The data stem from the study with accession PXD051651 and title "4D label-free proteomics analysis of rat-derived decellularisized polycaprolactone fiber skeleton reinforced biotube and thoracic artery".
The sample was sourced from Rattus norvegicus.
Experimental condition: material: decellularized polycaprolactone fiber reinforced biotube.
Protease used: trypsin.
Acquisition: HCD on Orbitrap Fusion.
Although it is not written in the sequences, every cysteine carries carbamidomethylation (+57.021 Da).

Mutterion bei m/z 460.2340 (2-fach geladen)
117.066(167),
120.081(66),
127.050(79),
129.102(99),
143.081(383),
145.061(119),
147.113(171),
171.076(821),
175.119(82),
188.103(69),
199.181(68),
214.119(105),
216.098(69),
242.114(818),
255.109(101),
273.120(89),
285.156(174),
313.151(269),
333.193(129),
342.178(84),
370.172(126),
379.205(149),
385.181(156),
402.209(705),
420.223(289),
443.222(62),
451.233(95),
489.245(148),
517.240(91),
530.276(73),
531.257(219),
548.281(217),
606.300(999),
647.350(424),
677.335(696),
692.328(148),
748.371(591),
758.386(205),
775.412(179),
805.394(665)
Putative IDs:
1. GSQVQSWK: 99%
Mods: none
Molecular formula: C40H62N12O13
Calculated mass: 918.4559 Da
Matched intensity: 34%
Bonds covered: 6 of 7
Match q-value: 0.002
From protein: Inter-alpha-trypsin inhibitor heavy chain H1 (Itih1, B2RYM3)
Residues: 328-335
Precursor neutral mass: 918.453 Da
Termini: one end was not made by the enzyme
Assigned peaks: {"y3-H2O+": 402.209, "y5+": 647.350, "y3+": 420.223, "y4-NH3+": 531.257, "y4+": 548.281, "y6-NH3+": 758.386, "y6+": 775.412, "y1+": 147.113, "a2+": 117.066, "y6-H2O++": 379.205, "y2+": 333.193, "b2+": 145.061, "b3-H2O+": 255.109, "y1-H2O+": 129.102, "precursor-H2O++": 451.233, "b3+": 273.120, "b2-H2O+": 127.050, "y4-H2O+": 530.276}